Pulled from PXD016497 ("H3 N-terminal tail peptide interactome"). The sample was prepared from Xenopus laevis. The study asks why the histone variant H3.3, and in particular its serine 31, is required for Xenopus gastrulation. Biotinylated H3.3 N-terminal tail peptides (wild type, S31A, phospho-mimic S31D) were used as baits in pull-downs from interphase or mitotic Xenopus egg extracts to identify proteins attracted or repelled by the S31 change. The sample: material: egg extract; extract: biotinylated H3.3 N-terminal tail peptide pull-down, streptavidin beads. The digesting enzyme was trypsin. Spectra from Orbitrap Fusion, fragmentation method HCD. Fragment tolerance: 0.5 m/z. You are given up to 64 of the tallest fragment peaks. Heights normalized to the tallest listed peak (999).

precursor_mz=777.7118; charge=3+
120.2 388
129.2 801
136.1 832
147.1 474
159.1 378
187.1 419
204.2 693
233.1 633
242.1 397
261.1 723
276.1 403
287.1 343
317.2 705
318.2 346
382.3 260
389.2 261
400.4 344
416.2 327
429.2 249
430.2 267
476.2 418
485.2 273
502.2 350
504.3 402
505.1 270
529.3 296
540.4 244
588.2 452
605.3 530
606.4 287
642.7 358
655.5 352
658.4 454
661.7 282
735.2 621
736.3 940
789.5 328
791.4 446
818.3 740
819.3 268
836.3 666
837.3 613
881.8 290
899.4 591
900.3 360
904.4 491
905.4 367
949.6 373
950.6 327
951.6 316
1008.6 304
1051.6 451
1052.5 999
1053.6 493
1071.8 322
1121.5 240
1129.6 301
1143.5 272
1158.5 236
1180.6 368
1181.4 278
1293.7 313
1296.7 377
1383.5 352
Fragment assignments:
147.1 y1
204.2 y2
317.2 y3
416.2 y4
529.3 y5
658.4 y6
789.5 y7
1051.6 y9
1180.6 y10
588.2 b6
735.2 b7
836.3 b8
382.3 b4-H2O
949.6 b9 or b17-H2O^2
120.2 imm. F
1181.4 y10 isotope
Interpretation: GRADTSFTLSDEDFMELVLGK [firm]
Mods: none | Chemical formula: C101H159N25O36S | Precursor mass error: +1.5 ppm | Share of listed intensity explained: 26% | Backbone bonds with an ion: 12 of 20